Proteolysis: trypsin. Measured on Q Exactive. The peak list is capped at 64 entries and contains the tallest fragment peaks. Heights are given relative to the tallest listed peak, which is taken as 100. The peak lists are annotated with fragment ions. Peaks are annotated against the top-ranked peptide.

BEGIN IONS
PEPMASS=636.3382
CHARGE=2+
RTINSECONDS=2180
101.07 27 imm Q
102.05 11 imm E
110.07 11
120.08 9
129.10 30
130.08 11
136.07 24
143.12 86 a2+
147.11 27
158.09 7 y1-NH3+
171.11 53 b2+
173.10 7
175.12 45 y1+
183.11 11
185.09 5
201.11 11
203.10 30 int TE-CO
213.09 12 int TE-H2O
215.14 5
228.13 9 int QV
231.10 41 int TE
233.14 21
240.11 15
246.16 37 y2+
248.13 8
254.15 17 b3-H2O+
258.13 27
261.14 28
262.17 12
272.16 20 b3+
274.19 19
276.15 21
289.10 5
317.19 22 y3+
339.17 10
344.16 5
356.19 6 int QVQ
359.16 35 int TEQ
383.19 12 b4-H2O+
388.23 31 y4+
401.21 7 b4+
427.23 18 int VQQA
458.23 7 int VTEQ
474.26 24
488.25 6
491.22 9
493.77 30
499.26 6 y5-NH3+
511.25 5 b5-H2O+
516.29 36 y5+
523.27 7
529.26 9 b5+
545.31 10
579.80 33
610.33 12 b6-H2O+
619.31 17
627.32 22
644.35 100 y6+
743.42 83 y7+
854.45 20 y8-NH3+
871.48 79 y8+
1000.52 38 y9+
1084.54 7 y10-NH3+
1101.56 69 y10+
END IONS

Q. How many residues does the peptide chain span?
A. Length: 12 residues.

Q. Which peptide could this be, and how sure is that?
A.
1. AVTEQVQQAAAR 0.99